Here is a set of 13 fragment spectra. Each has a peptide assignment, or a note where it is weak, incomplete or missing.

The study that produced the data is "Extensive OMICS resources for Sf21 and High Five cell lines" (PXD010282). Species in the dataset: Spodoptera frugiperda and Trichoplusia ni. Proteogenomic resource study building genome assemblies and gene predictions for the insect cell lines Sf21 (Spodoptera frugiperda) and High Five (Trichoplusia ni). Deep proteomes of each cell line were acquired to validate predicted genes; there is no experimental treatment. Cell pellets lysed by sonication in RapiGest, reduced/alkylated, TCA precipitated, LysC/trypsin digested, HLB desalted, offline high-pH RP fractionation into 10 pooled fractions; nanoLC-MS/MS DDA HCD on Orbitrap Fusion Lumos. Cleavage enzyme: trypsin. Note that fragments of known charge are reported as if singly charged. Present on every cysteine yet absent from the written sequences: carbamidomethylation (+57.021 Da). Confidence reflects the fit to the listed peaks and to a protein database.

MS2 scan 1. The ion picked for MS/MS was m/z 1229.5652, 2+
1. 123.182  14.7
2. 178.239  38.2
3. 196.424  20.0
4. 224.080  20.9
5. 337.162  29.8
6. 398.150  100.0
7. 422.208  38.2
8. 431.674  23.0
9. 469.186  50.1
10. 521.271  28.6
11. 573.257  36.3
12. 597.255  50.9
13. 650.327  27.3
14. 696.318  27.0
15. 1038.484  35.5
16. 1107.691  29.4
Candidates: {"EMHAQVQDVGEDLEQVEVM[+15.9949]QK": "90%"}
Theoretical neutral mass: 2457.1152 Da | Intensity explained: 68% | Cleavages seen: 8 of 20 | Neutral mass: 2457.116 Da
Explained peaks: 337.162 is internal HAQ; 398.150 is b3; 422.208 is y3; 469.186 is b4; 521.271 is y4; 597.255 is b5; 650.327 is y5; 696.318 is b6; 1038.484 is b9

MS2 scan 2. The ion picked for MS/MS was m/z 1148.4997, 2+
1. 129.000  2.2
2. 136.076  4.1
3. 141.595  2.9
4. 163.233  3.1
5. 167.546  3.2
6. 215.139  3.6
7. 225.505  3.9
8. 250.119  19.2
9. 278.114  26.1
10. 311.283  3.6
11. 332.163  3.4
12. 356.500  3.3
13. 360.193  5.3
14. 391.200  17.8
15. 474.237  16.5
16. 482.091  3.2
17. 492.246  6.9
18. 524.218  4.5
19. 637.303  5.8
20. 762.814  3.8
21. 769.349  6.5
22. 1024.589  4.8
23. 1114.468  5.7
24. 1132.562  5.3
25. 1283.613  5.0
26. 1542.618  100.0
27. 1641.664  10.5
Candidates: {"NYLTYVPESDSEEGESYWK": "90%"}
Theoretical neutral mass: 2294.9855 Da | Intensity explained: 79% | Cleavages seen: 6 of 18 | Species: Trichoplusia ni | Neutral mass: 2294.985 Da
Explained peaks: 136.076 is Imm-Y; 215.139 is internal LT; 250.119 is a2; 278.114 is b2; 360.193 is internal YVP; 391.200 is b3; 474.237 is b4-18; 492.246 is b4; 637.303 is b5-18; 762.814 is y13-18^2; 769.349 is y6; 1114.468 is y9; 1542.618 is y13

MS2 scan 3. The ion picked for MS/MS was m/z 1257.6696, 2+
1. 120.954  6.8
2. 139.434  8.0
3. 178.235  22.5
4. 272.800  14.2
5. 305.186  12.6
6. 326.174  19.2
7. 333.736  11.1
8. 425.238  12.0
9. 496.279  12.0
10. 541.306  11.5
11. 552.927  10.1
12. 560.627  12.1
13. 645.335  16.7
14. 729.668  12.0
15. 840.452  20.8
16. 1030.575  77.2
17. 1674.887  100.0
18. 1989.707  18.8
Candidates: {"TDKPVEVAPGVIYDPDTSVLISAK": "60%", "something unlisted": "40%"}
Neutral mass: 2513.325 Da
Explained peaks: 305.186 is y3; 326.174 is internal PVE; 496.279 is internal PVEVA; 541.306 is b5; 840.452 is b8; 1030.575 is y10; 1674.887 is y16

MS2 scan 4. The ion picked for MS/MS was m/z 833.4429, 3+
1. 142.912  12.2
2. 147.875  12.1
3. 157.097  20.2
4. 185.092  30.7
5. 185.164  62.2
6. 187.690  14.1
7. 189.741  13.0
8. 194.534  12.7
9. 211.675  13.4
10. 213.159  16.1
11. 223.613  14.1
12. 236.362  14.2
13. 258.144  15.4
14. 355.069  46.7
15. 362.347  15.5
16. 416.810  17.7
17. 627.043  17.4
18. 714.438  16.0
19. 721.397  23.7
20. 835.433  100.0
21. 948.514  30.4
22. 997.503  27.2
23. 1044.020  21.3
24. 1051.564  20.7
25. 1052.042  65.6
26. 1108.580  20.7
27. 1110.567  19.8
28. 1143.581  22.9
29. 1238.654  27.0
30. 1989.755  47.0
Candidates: {"LVPSPETLDKNENLLNFNAIEK": "60%", "something unlisted": "40%"}
Neutral mass: 2497.307 Da
Explained peaks: 185.164 is a2; 213.159 is b2; 258.144 is y2-18; 721.397 is y6; 835.433 is y7; 948.514 is y8; 1143.581 is y20^2

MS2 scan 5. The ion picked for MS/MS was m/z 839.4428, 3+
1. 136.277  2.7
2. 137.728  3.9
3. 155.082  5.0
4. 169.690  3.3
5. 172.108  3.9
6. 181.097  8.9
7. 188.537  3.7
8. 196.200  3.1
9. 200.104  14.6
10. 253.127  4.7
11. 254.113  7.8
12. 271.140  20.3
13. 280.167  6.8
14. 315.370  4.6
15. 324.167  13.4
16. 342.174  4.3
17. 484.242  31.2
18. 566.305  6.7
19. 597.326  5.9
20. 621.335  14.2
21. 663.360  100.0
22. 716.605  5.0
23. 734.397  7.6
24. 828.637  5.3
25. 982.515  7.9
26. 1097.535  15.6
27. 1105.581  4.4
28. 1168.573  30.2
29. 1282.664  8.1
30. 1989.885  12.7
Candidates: {"QAAAPTVPSIADILADTFAPPGHQK": "90%"}
Theoretical neutral mass: 2515.3071 Da | Intensity explained: 80% | Cleavages seen: 9 of 24 | Species: Trichoplusia ni | Neutral mass: 2515.307 Da
Explained peaks: 155.082 is internal PG; 172.108 is a2; 200.104 is b2; 253.127 is b3-18; 254.113 is b3-17; 271.140 is b3; 324.167 is b4-18; 342.174 is b4; 484.242 is internal PSIAD; 566.305 is y5; 597.326 is internal PSIADI; 621.335 is b7-18; 663.360 is y6; 734.397 is y7; 982.515 is y9; 1097.535 is y10; 1168.573 is y11

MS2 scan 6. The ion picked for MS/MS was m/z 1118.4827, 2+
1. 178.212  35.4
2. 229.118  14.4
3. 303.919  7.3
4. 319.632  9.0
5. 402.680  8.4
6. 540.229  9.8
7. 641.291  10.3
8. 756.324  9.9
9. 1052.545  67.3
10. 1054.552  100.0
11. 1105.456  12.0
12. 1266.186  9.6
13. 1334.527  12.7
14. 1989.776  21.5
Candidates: {"DLINAM[+15.9949]DLTQAYDDTYDDK": "60%", "something unlisted": "40%"}
Neutral mass: 2234.951 Da
Explained peaks: 229.118 is b2; 540.229 is y4; 1334.527 is y11

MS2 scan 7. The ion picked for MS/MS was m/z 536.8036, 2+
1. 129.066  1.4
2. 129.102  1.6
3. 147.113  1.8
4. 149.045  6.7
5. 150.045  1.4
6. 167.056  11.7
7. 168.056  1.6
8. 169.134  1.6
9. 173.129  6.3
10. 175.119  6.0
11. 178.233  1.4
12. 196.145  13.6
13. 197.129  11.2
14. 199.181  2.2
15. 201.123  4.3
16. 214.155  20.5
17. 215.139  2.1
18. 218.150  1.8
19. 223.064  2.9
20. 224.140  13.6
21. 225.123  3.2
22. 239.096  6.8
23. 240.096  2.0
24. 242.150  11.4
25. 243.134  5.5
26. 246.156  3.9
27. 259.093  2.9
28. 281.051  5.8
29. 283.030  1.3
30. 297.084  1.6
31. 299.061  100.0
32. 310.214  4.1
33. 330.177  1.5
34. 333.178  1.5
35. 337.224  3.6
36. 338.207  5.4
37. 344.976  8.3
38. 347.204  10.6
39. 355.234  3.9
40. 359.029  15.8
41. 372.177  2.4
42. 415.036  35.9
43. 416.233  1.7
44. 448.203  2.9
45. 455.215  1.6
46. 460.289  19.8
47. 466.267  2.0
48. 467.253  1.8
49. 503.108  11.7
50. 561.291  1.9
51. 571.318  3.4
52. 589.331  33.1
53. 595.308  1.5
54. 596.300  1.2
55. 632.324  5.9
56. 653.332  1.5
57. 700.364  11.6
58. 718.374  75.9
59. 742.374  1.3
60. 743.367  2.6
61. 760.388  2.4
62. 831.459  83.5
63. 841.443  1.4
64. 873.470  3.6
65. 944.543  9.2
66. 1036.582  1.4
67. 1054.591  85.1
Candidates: {"QLIEELTAR": "99%"}
Theoretical neutral mass: 1071.5924 Da | Intensity explained: 49% | Cleavages seen: 8 of 8 | Neutral mass: 1071.593 Da
Explained peaks: 175.119 is y1; 197.129 is internal LT-18; 214.155 is a2; 215.139 is internal LT; 224.140 is b2-18; 225.123 is b2-17; 242.150 is b2; 243.134 is internal IE; 246.156 is y2; 259.093 is internal EE; 330.177 is y3-17; 337.224 is b3-18; 338.207 is b3-17; 347.204 is y3; 355.234 is b3; 372.177 is internal IEE; 416.233 is y7^2; 460.289 is y4; 466.267 is b4-18; 467.253 is b4-17; 571.318 is y5-18; 589.331 is y5; 595.308 is b5-18; 596.300 is b5-17; 700.364 is y6-18; 718.374 is y6; 831.459 is y7; 944.543 is y8

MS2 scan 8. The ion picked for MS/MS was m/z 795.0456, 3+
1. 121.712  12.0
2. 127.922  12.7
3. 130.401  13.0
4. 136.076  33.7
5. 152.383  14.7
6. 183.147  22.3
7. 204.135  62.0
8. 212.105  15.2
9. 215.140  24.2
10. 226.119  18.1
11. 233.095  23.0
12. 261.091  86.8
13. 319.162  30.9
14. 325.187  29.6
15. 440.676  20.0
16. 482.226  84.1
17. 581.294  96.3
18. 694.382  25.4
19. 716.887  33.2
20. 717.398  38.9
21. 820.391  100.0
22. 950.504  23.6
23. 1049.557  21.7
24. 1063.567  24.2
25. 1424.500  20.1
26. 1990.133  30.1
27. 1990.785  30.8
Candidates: {"MEVSGPQGYENQLQQIVYDGK": "90%"}
Theoretical neutral mass: 2382.1162 Da | Intensity explained: 51% | Cleavages seen: 7 of 20 | Neutral mass: 2382.115 Da
Explained peaks: 136.076 is Imm-Y; 204.135 is y2; 226.119 is internal PQ; 233.095 is a2; 261.091 is b2; 319.162 is y3; 482.226 is y4; 581.294 is y5; 694.382 is y6; 950.504 is y8

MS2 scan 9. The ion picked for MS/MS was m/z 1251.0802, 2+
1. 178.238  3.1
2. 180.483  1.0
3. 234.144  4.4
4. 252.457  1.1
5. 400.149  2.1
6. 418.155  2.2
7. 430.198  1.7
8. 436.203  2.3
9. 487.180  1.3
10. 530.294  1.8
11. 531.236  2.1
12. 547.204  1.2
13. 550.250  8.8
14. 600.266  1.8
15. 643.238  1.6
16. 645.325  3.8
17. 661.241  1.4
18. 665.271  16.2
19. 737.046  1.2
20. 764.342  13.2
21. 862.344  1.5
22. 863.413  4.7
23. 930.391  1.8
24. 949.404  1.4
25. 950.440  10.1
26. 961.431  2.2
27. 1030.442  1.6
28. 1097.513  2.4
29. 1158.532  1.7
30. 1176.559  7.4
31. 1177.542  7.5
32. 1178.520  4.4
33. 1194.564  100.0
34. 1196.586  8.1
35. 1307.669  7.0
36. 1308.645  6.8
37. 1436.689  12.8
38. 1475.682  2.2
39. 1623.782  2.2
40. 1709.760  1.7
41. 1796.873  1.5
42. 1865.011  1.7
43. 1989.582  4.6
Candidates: {"ISDNTSSSSSVEIPFSVVDNSDSK": "99%"}
Theoretical neutral mass: 2500.1453 Da | Intensity explained: 80% | Cleavages seen: 14 of 23 | Neutral mass: 2500.146 Da
Explained peaks: 234.144 is y2; 418.155 is internal SDNT; 430.198 is b4; 436.203 is y4; 530.294 is internal PFSVV; 531.236 is b5; 550.250 is y5; 600.266 is b6-18; 645.325 is y12-18^2; 665.271 is y6; 764.342 is y7; 862.344 is b9-17; 863.413 is y8; 950.440 is y9; 1097.513 is y10; 1176.559 is y11-18; 1177.542 is y11-17; 1194.564 is y11; 1307.669 is y12; 1436.689 is y13; 1796.873 is y17

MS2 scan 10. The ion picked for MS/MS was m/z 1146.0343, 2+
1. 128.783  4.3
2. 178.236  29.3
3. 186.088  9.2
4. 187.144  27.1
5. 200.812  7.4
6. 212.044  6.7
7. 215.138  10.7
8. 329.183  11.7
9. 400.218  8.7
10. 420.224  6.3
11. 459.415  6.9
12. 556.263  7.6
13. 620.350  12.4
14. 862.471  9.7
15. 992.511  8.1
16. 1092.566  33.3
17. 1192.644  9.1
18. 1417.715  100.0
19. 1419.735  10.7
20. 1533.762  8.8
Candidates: {"TLNADDEDPEVTEIESLCIK": "90%"}
Theoretical neutral mass: 2290.0522 Da | Intensity explained: 72% | Cleavages seen: 8 of 19 | Species: Trichoplusia ni | Neutral mass: 2290.054 Da
Explained peaks: 186.088 is internal NA; 187.144 is a2; 215.138 is b2; 329.183 is b3; 400.218 is b4; 420.224 is y3; 556.263 is internal PEVTE; 620.350 is y5; 862.471 is y7; 1092.566 is y9; 1417.715 is y12

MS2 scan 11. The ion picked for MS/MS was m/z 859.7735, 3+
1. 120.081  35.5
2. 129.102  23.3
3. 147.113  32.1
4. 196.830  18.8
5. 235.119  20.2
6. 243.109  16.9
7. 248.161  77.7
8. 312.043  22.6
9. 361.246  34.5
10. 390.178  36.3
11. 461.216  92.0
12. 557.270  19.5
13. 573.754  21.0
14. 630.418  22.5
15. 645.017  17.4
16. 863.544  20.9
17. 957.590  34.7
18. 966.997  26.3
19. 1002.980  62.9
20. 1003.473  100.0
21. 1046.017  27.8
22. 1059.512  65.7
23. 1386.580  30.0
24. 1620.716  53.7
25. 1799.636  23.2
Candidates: {"FNQALADHSSSNNPHVIDGIVLTK": "90%"}
Theoretical neutral mass: 2576.2983 Da | Intensity explained: 84% | Cleavages seen: 11 of 23 | Species: Trichoplusia ni | Neutral mass: 2576.299 Da
Explained peaks: 120.081 is Imm-F; 129.102 is y1-18; 147.113 is y1; 235.119 is internal PH; 243.109 is internal NQ; 248.161 is y2; 361.246 is y3; 390.178 is b3; 461.216 is b4; 557.270 is b5-17; 630.418 is y6; 957.590 is y9; 966.997 is y18^2; 1002.980 is b19^2; 1003.473 is b19^2 13C; 1059.512 is b20^2; 1386.580 is b13; 1620.716 is b15

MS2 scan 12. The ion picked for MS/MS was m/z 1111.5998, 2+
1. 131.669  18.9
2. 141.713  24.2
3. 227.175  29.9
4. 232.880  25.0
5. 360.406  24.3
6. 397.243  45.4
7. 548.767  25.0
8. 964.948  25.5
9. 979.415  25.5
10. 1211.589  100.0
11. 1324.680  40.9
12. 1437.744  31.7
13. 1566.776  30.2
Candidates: {"LLTSIQELISKEEYQSNVK": "90%"}
Theoretical neutral mass: 2221.1842 Da | Intensity explained: 62% | Cleavages seen: 5 of 18 | Species: Trichoplusia ni | Neutral mass: 2221.185 Da
Explained peaks: 227.175 is b2; 397.243 is b4-18; 1211.589 is y10; 1324.680 is y11; 1437.744 is y12; 1566.776 is y13

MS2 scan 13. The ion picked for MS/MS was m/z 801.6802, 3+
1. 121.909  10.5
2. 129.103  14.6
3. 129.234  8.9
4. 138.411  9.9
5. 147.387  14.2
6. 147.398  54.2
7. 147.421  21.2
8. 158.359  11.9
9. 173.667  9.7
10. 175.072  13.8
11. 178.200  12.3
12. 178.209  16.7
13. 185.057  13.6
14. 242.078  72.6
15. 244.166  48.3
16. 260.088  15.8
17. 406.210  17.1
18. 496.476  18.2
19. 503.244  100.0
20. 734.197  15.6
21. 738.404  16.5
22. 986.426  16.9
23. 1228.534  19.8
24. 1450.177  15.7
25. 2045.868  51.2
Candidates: {"DSGVSVDTHNYGNADEHAQMQK": "60%", "something unlisted": "40%"}
Neutral mass: 2402.019 Da
Explained peaks: 129.103 is y1-18; 175.072 is a2; 185.057 is b2-18; 242.078 is b3-18; 260.088 is b3; 406.210 is y3; 986.426 is y8; 1228.534 is y11